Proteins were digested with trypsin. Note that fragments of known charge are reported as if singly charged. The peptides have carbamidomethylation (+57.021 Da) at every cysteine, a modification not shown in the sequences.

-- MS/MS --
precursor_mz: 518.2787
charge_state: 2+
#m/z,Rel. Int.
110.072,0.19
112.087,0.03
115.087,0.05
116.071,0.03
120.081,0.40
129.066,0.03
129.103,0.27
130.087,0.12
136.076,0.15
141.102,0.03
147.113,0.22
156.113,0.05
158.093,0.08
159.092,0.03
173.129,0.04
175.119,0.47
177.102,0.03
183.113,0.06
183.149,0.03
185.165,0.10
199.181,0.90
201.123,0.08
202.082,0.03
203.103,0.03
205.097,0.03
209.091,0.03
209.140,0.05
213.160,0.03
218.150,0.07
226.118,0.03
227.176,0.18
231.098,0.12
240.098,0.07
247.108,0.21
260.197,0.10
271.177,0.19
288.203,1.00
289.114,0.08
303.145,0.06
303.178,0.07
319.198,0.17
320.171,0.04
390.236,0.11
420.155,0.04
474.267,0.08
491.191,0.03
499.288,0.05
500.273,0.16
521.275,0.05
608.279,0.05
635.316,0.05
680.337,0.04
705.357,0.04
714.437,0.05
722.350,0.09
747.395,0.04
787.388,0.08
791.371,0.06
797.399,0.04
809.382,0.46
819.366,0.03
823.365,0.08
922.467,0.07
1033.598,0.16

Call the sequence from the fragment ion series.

Neutral mass 1034.543 Da (precursor m/z 518.2787, 2+).

y series | from C-terminus | start H2O + H+ (19.018):
y1 147.113: +128.095 = K
y2 218.150: +71.037 = A
y3 319.198: +101.048 = T
y4 390.236: +71.038 = A
y5 521.275: +131.039 = M
y6 635.316: +114.041 = N
y7 722.350: +87.034 = S
y8 809.382: +87.032 = S
y9 922.467: +113.085 = L/I
The whole peptide (MH+) lies 113.08 above the last y ion, matching L/I

matched_peptide = LLSSNMATAK; calculated_mass = 1034.543 Da. The masses do not tell L from I, so that choice is not read from the ladders.

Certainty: very high
Ions assigned: y(1) = 147.113; y(2) = 218.150; y(3) = 319.198; y(4) = 390.236; y(5) = 521.275; y(6) = 635.316; y(7) = 722.350; y(8) = 809.382; y(9) = 922.467; b(2) = 227.176; y(1)-H2O = 129.103; y(1)-NH3 = 130.087; y(2)-NH3 = 201.123; y(8)-H2O = 791.371; a(2) = 199.181; internal SSN = 289.114; internal SSNM = 420.155